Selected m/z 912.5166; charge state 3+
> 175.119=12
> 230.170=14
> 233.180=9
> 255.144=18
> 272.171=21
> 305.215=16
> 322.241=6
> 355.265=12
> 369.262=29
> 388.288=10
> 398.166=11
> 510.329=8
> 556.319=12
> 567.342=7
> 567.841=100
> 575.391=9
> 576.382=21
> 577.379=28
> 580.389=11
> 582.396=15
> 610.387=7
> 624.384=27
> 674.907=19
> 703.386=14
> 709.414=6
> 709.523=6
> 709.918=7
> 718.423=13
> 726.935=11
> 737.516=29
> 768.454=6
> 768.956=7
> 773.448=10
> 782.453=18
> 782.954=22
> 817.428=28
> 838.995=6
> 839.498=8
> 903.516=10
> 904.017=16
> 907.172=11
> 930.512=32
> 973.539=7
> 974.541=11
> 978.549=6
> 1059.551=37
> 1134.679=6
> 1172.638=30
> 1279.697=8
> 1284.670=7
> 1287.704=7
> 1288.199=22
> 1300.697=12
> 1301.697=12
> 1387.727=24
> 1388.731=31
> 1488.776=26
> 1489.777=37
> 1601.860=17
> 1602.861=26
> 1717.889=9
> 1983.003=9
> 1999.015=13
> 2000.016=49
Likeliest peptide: (+304.21)-K(+304.21)PANDITSQLEINFGNLPR (prob. 0.99)
Molecular formula: C109[13C]14H201N29[15N]4O36 | Matched intensity: 71% | Backbone bonds with an ion: 14 of 18 | From protein: Intracellular hyaluronan-binding protein 4 (HABP4, Q5JVS0) | Position in protein: 348-366 | Taxon: Homo sapiens | Neutral mass: 2734.528 Da
Marked peaks: 175.119 = y1, 255.144 = y2-NH3, 272.171 = y2, 305.215 = whole tag, 369.262 = b1++, 398.166 = internal-PAND, 510.329 = b4++, 556.319 = y5, 567.841 = b5++, 624.384 = b6++, 674.907 = b7++, 703.386 = y6, 709.414 = b8-H2O++, 709.523 = a1, 709.918 = b8-H2O++ iso1, 718.423 = b8++, 737.516 = b1, 773.448 = b9-H2O++, 782.453 = b9++, 782.954 = b9++ iso1, 817.428 = y7, 838.995 = b10++, 839.498 = b10++ iso1, 903.516 = b11++, 904.017 = b11++ iso1, 930.512 = y8, 1059.551 = y9, 1134.679 = b5, 1172.638 = y10, 1300.697 = y11, 1301.697 = y11 iso1, 1387.727 = y12, 1388.731 = y12 iso1, 1488.776 = y13, 1489.777 = y13 iso1, 1601.860 = y14, 1602.861 = y14 iso1, 1999.015 = y18

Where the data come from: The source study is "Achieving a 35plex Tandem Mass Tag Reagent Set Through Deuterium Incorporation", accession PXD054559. organism=Homo sapiens. Peptides were generated by digestion with trypsin. Note that fragmentation was by HCD.